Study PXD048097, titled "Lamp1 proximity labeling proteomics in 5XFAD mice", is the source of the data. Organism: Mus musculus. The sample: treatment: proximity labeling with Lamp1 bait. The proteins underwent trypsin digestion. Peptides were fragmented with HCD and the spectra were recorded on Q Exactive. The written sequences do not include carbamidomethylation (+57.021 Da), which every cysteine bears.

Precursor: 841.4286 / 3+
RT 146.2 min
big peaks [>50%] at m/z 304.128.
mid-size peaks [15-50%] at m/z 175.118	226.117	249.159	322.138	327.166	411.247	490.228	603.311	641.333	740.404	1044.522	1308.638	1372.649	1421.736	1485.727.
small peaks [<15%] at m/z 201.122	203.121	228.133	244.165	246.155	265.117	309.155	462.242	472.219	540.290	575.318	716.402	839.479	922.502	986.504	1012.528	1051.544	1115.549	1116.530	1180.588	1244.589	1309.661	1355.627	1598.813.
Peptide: GTYLPQTYIIQEEM[Oxidation]VVTEHVR (99%)
Modified residues: oxidation on M14
Calculated mass: 2521.2523 Da
Error: +4.6 ppm
Share of listed intensity explained: 82%
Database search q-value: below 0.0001
Source protein: Integral membrane protein 2C (Itm2c, Q91VK4)
Species: Mus musculus
Order taken from the database: G1-Y3, P5-Y8, H19-V20
Assigned peaks:
mz,ion
175.118,y1+
411.247,y3+
540.290,y4+
641.333,y5+
740.404,y6+
839.479,y7+
986.504,y8+
1115.549,y9+
1244.589,y10+
1372.649,y11+
1485.727,y12+
1598.813,y13+
1044.522,y17++
322.138,b3+
922.502,y8-CH4SO+
1051.544,y9-CH4SO+
1180.588,y10-CH4SO+
1355.627,y11-NH3+
1421.736,y12-CH4SO+
1012.528,y17-CH4SO++
304.128,b3-H2O+
1116.530,b19-NH3++
201.122,VT internal
226.117,PQ internal
265.117,TY internal
309.155,PQT-H2O internal
327.166,PQT internal
490.228,PQTY internal
603.311,PQTYI internal